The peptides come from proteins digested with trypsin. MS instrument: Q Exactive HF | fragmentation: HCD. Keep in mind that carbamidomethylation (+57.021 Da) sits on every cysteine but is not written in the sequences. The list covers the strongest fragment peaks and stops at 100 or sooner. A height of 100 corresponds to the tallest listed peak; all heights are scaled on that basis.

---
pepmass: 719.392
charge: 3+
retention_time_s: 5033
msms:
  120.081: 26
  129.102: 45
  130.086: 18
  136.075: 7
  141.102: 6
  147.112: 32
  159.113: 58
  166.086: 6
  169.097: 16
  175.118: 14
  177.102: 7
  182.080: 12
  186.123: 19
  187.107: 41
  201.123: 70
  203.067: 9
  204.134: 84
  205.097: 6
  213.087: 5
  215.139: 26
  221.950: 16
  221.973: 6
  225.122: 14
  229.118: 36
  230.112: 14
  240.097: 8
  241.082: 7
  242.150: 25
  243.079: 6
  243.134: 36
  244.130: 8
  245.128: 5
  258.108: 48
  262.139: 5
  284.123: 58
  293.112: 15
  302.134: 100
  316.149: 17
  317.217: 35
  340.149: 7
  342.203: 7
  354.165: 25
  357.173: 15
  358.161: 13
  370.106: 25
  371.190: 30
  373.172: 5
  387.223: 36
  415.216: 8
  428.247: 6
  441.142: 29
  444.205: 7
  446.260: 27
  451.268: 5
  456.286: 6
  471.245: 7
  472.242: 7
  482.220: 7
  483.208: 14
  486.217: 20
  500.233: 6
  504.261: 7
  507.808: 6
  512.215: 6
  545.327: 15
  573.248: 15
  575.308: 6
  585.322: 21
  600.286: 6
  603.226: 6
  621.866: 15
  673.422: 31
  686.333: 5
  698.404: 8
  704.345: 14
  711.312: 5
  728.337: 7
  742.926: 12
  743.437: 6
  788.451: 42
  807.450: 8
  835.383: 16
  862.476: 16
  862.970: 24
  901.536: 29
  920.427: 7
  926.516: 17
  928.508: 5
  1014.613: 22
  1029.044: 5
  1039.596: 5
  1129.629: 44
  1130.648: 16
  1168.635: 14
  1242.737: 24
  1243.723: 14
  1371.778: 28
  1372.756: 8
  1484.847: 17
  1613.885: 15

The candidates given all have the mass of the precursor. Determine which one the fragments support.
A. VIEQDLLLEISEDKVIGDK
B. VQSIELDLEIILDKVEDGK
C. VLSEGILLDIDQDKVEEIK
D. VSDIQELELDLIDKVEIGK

The answer is D.

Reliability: confident, 99%
Ion assignments:
147.112 → y1
204.134 → y2
317.217 → y3
159.113 → y3 2+
446.260 → y4
545.327 → y5
673.422 → y6
788.451 → y7
901.536 → y8
451.268 → y8 2+
1014.613 → y9
507.808 → y9 2+
1129.629 → y10
1242.737 → y11
621.866 → y11 2+
1371.778 → y12
1484.847 → y13
742.926 → y13 2+
1613.885 → y14
807.450 → y14 2+
1029.044 → y18 2+
187.107 → b2
302.134 → b3
415.216 → b4
129.102 → y1-H2O
130.086 → y1-NH3
186.123 → y2-H2O
428.247 → y4-H2O
862.476 → y15-H2O 2+
862.970 → y15-NH3 2+
169.097 → b2-H2O
284.123 → b3-H2O
387.223 → a4
201.123 → int(DI-CO)
203.067 → int(SD)
215.139 → int(EL-CO)
225.122 → int(EL-H2O)
229.118 → int(DI)
230.112 → int(QE-CO)
240.097 → int(QE-H2O)
242.150 → int(IQ)
243.134 → int(EL)
244.130 → int(DK)
258.108 → int(QE)
316.149 → int(SDI)
340.149 → int(ELD-H2O)
342.203 → int(LDL)
357.173 → int(DIQ)
358.161 → int(ELD)
371.190 → int(IQE)
444.205 → int(SDIQ)
471.245 → int(LELD)
472.242 → int(DKVE)
486.217 → int(DIQE)
500.233 → int(QELE)